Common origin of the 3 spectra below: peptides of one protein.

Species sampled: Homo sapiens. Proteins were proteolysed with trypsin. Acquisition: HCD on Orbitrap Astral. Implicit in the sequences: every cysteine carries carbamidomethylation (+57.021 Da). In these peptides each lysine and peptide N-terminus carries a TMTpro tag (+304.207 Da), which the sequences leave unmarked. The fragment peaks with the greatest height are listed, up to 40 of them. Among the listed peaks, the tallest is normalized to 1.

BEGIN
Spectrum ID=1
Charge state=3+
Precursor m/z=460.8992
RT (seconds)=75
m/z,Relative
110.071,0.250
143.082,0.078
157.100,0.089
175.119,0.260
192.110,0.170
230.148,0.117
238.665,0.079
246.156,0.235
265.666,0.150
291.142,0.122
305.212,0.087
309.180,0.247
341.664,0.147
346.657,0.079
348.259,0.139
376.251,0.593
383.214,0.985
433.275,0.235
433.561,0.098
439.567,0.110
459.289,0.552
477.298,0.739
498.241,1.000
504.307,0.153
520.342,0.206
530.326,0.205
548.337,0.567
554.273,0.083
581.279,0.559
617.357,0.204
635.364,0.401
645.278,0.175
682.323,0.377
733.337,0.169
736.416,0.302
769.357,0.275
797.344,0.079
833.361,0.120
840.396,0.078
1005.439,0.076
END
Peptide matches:
  ATASTM(ox)DHAR - 99%
Ion assignments:
- 110.071: imm H
- 175.119: y1
- 192.110: y3^2+
- 246.156: y2
- 305.212: whole tag
- 348.259: a1
- 376.251: b1
- 383.214: y3
- 439.567: precursor-CH4SO^3+
- 459.289: b2-H2O
- 477.298: b2
- 498.241: y4
- 520.342: a3
- 530.326: b3-H2O
- 548.337: b3
- 581.279: y5-CH4SO
- 617.357: b4-H2O
- 635.364: b4
- 645.278: y5
- 682.323: y6-CH4SO
- 736.416: b5
- 769.357: y7-CH4SO
- 833.361: y7
- 840.396: y8-CH4SO
- 1005.439: y9

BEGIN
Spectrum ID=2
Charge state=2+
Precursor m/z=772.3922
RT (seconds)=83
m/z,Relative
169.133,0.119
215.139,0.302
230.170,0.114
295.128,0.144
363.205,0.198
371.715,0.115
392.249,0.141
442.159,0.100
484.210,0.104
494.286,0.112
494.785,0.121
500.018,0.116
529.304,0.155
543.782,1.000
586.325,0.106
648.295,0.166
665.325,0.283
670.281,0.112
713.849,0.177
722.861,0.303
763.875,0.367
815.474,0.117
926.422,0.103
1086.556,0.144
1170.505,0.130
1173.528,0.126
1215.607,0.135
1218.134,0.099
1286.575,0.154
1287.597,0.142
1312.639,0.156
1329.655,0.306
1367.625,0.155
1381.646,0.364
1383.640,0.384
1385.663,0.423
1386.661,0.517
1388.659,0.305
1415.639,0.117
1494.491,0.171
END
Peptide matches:
  SHGRTQDENPV - 99%
Ion assignments:
- 215.139: y2
- 392.249: b1
- 529.304: b2
- 543.782: b7^2+
- 586.325: b3
- 665.325: b9^2+
- 713.849: b10^2+
- 763.875: precursor-NH3^2+
- 1086.556: b7
- 1215.607: b8
- 1329.655: b9

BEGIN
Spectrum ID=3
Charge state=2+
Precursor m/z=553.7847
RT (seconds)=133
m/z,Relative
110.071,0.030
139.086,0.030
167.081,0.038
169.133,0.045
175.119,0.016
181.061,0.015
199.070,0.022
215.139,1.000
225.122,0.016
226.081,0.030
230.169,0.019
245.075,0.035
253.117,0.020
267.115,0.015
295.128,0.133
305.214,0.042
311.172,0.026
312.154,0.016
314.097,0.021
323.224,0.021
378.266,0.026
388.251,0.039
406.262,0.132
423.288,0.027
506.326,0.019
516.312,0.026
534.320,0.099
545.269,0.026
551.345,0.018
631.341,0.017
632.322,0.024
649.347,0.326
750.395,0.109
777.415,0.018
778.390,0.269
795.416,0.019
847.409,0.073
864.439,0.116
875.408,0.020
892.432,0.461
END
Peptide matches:
  TQDENPV - 95%
Ion assignments:
- 215.139: y2
- 245.075: internal-DE
- 305.214: whole tag
- 311.172: y3-H2O
- 312.154: y3-NH3
- 378.266: a1
- 406.262: b1
- 506.326: a2
- 516.312: b2-H2O
- 534.320: b2
- 545.269: precursor-NH3^2+
- 631.341: b3-H2O
- 632.322: b3-NH3
- 649.347: b3
- 750.395: a4
- 778.390: b4
- 864.439: a5
- 875.408: b5-NH3
- 892.432: b5

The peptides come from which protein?
Myelin basic protein (MBP, P02686).

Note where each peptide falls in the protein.
ATASTMDHAR (150-159), SHGRTQDENPV (210-220), TQDENPV (214-220).

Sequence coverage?
Of the 304 residues in the protein, the peptides cover 21, or 7%.